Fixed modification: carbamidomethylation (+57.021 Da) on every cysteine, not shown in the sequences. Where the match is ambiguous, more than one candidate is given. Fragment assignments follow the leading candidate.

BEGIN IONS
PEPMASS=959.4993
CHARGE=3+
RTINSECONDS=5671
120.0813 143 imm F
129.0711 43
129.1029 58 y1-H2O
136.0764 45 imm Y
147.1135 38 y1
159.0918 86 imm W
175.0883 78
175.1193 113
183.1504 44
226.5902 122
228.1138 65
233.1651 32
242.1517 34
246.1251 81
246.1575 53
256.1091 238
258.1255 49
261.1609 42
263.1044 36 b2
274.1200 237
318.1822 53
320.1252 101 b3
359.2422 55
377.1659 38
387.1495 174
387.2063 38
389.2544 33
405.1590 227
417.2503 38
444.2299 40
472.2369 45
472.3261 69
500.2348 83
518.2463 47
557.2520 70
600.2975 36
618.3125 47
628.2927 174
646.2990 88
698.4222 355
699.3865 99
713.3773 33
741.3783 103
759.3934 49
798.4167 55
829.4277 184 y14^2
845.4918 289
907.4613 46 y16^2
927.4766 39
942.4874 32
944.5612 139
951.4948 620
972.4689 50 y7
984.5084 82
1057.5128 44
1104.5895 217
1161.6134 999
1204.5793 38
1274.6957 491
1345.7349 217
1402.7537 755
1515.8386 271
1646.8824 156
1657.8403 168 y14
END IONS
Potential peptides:
* FN(deam)GLAWLFLGVPTSSSLLYKEEFEK (55%)

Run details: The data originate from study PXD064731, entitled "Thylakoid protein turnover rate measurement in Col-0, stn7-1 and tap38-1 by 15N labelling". Taxon: Arabidopsis thaliana. Recorded for this sample: strain: Col-0; genotype: wild type; treatment: 15N metabolic labelling. Enzyme: trypsin. Fragmentation by HCD; spectra measured on Orbitrap Exploris 240.